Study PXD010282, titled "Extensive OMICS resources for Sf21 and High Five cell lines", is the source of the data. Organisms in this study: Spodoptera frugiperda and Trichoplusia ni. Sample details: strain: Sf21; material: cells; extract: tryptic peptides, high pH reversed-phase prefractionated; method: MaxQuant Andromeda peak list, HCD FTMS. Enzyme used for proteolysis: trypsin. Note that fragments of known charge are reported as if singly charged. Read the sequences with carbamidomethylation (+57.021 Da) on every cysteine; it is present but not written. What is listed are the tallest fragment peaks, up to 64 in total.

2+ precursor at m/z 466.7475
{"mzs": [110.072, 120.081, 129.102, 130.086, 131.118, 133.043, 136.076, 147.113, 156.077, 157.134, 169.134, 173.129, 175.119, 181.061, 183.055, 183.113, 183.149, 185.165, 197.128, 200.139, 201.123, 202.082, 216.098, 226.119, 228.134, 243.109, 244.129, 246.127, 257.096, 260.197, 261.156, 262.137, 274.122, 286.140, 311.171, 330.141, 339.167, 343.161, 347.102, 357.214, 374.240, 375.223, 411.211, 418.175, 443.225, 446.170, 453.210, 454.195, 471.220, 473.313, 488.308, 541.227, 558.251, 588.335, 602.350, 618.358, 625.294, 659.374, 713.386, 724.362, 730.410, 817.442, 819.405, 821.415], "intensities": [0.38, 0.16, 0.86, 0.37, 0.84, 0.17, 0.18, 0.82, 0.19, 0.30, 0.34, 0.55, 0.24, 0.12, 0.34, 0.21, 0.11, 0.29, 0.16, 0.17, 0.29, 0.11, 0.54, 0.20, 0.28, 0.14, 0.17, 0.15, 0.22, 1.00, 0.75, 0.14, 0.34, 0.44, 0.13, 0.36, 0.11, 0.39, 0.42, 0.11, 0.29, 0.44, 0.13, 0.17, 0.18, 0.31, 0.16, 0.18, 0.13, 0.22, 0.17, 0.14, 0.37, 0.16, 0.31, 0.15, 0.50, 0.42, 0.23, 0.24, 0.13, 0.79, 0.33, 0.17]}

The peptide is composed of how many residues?
8 amino acid residues.

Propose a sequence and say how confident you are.
LCADVINK (prob. 0.99)

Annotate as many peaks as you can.
129.102 = y1-H2O, 130.086 = y1-NH3, 133.043 = imm C(cam), 147.113 = y1, 244.129 = y2-NH3, 246.127 = a2, 261.156 = y2, 274.122 = b2, 286.140 = internal ADV, 347.102 = internal CAD, 357.214 = y3-NH3, 374.240 = y3, 446.170 = internal CADV, 473.313 = y4, 588.335 = y5, 659.374 = y6, 819.405 = y7

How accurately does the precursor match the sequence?
We calculate m/z 466.7471, so the error is +0.8 ppm.